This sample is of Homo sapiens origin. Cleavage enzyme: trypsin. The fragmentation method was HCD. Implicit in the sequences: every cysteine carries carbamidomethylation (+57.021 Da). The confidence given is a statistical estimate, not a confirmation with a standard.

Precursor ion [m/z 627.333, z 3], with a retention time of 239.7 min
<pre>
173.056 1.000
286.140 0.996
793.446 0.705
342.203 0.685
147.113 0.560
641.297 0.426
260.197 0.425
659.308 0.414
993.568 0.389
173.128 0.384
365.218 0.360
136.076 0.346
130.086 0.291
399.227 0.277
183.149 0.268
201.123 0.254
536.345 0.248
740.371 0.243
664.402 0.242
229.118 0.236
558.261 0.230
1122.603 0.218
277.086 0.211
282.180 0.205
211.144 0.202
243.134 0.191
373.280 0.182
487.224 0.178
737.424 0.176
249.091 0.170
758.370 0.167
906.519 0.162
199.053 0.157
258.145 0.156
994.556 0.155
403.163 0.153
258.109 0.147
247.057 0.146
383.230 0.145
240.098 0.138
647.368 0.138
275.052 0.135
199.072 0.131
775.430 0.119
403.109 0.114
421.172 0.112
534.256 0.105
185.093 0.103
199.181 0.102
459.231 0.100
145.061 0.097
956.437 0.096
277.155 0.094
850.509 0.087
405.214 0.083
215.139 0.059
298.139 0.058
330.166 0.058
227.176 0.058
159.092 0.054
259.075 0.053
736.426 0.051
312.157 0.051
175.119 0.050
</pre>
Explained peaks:
mz,ion
147.11,y1 +K
260.20,y2 +L
373.28,y3 +L
536.35,y4 +Y
664.40,y5 +Q
793.45,y6 +E
906.52,y7 +L
993.57,y8 +S
1122.60,y9 +E
277.09,b2 +M(+15.99)E
487.22,b4 +PL
558.26,b5 +A
659.31,b6 +T
758.37,b7 +V
130.09,y1-NH3
647.37,y5-NH3
775.43,y6-H2O
259.08,b2-H2O
641.30,b6-H2O
740.37,b7-H2O
956.44,b9-H2O
249.09,a2
459.23,a4
173.13,int. TV-CO
183.15,int. PL-CO
199.18,int. LL-CO
201.12,int. TV
211.14,int. PL
215.14,int. LE-CO
227.18,int. LL
229.12,int. VE
240.10,int. EQ-H2O
243.13,int. LE
258.11,int. EQ
277.16,int. YL
282.18,int. PLA
312.16,int. TVE-H2O
330.17,int. TVE
383.23,int. PLAT
403.16,int. EQY-H2O
405.21,int. QYL
421.17,int. EQY
534.26,int. LEQY
136.08,immonium Y
Call: M(+15.99)EPLATVESLEQYLLK, probability 99%
Modified residues: oxidation on M1
Calculated monoisotopic mass: 1878.9649 Da
Explained intensity: 65%
Bonds covered: 13 of 15
Taxon: Homo sapiens
Order not shown by the fragments: M1-E2, P3-L4